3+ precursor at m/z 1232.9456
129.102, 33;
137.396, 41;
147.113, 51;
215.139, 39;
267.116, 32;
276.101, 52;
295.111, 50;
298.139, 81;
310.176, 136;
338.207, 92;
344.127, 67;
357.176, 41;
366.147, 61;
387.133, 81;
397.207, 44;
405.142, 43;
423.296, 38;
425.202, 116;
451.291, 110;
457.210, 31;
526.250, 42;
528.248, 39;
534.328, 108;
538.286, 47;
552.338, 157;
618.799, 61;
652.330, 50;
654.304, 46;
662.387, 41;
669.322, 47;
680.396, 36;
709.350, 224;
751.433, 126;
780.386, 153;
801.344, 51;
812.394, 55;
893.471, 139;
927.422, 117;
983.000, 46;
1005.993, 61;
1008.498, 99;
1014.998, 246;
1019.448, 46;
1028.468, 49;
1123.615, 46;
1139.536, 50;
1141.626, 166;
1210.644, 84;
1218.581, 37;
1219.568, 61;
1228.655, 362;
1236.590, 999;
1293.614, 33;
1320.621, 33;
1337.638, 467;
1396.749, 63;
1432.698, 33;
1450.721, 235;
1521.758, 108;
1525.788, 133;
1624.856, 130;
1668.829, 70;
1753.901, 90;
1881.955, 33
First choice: [-17.0265]-QLLLTQADKFSPAEVEQM[+15.9949]FALTPMDLAGNIDYK
Assignment confidence: 0.99
Other contenders: n/a
Calculated mass: 3695.8103 Da; Backbone bonds with an ion: 27 of 32; From protein: Myosin regulatory light chain 2, atrial isoform (MYL7, Q01449); Taxon: Homo sapiens; Precursor neutral mass: 3695.815 Da; Residues whose order the peaks leave open: Q1-L3, D8-F10, P12-A13
Fragment annotation: y1 +K 147.113 | y2 +Y 310.176 | y3 +D 425.202 | y4 +I 538.286 | y5 +N 652.330 | y6 +G 709.350 | y7 +A 780.386 | y8 +L 893.471 | y9 +D 1008.498 | y10 +M 1139.536 | y11 +P 1236.590 | y11²⁺ 618.799 | y12 +T 1337.638 | y12²⁺ 669.322 | y13 +L 1450.721 | y14 +A 1521.758 | y15 +F 1668.829 | b3 +[-17.0265]-QLL 338.207 | b4 +L 451.291 | b5 +T 552.338 | b6 +Q 680.396 | b7 +A 751.433 | b10 +DKF 1141.626 | b11 +S 1228.655 | b13 +PA 1396.749 | b14 +E 1525.788 | b15 +V 1624.856 | b16 +E 1753.901 | b17 +Q 1881.955 | b18²⁺ +M[+15.9949] 1014.998 | y1-H2O 129.102 | y11-H2O 1218.581 | y11-NH3 1219.568 | y12-NH3 1320.621 | y13-H2O 1432.698 | y18-NH3²⁺ 1028.468 | b5-H2O 534.328 | b6-H2O 662.387 | b10-H2O 1123.615 | b11-H2O 1210.644 | b18-H2O²⁺ 1005.993 | a4 423.296 | internal LT 215.139 | internal M[+15.9949]F-CO 267.116 | internal QM[+15.9949] 276.101 | internal M[+15.9949]F 295.111 | internal PAE 298.139 | internal PMD 344.127 | internal VEQ 357.176 | internal M[+15.9949]FA 366.147 | internal EQM[+15.9949]-H2O 387.133 | internal PAEV 397.207 | internal EQM[+15.9949] 405.142 | internal PMDL 457.210 | internal PAEVE 526.250 | internal PMDLA 528.248 | internal PAEVEQ 654.304

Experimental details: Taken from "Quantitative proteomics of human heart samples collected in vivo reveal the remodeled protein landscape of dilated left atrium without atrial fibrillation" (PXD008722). Sample species: Homo sapiens. Experimental condition: material: right atrium biopsy; clinical group: mitral valve regurgitation; fraction: 4. Digestion: trypsin. Spectra were recorded on Q Exactive using HCD fragmentation.